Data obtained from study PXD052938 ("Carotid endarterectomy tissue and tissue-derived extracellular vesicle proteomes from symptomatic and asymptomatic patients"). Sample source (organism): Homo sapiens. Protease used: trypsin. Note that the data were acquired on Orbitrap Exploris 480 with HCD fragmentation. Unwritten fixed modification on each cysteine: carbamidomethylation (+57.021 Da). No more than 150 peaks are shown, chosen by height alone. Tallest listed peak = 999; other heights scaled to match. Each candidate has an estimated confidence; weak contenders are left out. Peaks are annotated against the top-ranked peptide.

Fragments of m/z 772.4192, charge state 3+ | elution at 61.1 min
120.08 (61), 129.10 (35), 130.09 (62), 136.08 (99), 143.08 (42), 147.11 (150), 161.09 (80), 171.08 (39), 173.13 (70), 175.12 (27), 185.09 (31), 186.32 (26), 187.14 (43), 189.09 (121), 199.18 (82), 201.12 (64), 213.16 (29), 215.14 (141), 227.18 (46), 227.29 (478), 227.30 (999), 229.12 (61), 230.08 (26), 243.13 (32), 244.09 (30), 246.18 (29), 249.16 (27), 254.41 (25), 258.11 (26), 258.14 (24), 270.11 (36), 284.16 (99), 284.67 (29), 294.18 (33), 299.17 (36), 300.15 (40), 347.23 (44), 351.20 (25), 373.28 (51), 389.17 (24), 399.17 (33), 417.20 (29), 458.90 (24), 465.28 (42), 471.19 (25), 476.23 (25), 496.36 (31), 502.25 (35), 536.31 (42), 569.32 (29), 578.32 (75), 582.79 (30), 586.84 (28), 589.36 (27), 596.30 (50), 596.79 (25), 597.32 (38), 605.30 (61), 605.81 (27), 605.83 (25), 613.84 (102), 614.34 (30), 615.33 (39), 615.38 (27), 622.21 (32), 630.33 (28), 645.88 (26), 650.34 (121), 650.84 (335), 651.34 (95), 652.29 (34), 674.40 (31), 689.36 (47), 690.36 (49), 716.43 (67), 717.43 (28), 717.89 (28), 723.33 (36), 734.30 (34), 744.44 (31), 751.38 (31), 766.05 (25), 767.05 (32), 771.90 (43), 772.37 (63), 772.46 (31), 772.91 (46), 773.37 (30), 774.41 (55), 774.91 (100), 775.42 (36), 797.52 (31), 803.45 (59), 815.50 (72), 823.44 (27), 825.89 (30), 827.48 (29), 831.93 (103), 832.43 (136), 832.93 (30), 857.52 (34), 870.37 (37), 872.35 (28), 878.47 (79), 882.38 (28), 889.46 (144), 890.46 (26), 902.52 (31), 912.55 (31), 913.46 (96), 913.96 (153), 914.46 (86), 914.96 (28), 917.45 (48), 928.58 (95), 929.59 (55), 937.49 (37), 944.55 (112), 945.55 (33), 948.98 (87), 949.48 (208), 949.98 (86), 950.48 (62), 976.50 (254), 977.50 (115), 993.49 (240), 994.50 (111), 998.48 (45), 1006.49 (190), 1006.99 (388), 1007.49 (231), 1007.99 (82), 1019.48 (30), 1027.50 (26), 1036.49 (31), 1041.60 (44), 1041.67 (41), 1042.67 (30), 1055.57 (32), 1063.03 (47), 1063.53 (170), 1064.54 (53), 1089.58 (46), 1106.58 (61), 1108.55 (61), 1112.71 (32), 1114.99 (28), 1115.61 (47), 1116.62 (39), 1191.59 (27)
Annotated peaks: y1 at 147.11 | y2 at 246.18 | y3 at 347.23 | y5 at 589.36 | y8 at 889.46 | y9 at 976.50 | y10 at 1089.58 | b4 at 496.36 | b7 at 797.52 | b8 at 912.55 | b9 at 1041.60 | b10++ at 578.32 | b11++ at 613.84 | y1-H2O at 129.10 | y1-NH3 at 130.09 | b10-H2O++ at 569.32 | b11++ isotope at 614.34 | y8 isotope at 890.46 | y9 isotope at 977.50
Sequence: IRLISLTDENALSGNEELTVK - fairly confident
Modifications: none
Molecular formula: C99H171N27O36
Precursor error: -1.0 ppm
Explained intensity: 12%
Backbone bonds with an ion: 12 of 20
Source protein: Endoplasmin (HSP90B1, P14625)
Species: Homo sapiens
Neutral mass: 2314.236 Da
Residues whose order the peaks leave open: I1-I4, S5-T7, G14-E16, E17-L18
Further peaks fit a co-eluting peptide: TSIDAYDNFDNISLAQRLEK, charge 3, m/z 771.72; its peaks: b2 at 189.09 | b4 at 417.20 | y6 at 744.44 | y7 at 857.52 | y8 at 944.55